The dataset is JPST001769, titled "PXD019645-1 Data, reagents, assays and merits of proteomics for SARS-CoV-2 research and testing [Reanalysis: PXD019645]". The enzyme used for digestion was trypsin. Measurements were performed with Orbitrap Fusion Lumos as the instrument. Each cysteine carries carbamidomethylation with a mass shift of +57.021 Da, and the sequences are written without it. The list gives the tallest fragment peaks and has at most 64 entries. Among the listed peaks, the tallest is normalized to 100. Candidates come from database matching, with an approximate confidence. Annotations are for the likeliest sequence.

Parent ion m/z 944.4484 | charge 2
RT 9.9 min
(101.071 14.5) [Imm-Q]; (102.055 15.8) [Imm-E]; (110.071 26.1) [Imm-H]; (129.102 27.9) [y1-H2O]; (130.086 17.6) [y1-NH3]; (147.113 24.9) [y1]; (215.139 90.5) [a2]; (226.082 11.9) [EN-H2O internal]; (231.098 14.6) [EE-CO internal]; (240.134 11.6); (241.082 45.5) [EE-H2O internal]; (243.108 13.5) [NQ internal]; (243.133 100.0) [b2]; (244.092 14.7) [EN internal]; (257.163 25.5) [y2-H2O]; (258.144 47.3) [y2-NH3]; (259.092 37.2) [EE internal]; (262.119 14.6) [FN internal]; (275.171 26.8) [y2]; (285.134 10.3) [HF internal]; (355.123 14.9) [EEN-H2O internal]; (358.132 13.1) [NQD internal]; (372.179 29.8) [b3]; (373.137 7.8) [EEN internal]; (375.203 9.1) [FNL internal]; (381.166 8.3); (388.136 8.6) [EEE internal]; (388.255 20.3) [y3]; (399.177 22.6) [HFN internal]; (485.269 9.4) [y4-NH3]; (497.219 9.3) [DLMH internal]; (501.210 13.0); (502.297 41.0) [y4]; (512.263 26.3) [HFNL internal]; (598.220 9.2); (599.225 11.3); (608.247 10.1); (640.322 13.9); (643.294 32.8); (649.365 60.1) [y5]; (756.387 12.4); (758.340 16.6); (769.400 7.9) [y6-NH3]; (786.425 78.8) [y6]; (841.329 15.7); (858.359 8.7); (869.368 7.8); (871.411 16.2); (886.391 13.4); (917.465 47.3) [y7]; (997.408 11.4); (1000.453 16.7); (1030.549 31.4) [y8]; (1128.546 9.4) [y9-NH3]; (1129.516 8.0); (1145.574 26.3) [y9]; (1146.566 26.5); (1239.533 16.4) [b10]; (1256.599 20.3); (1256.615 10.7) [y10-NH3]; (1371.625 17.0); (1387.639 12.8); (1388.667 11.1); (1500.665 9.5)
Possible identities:
#1 IEEENQDLMHFNLQK (0.99)
Molecular formula: C81H126N22O28S | Monoisotopic mass: 1886.8833 Da | Share of listed intensity explained: 76% | Bond coverage: 11 of 14 | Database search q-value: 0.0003 | Observed mass: 1886.882 Da | Order not shown by the fragments: I1-E2, E4-Q6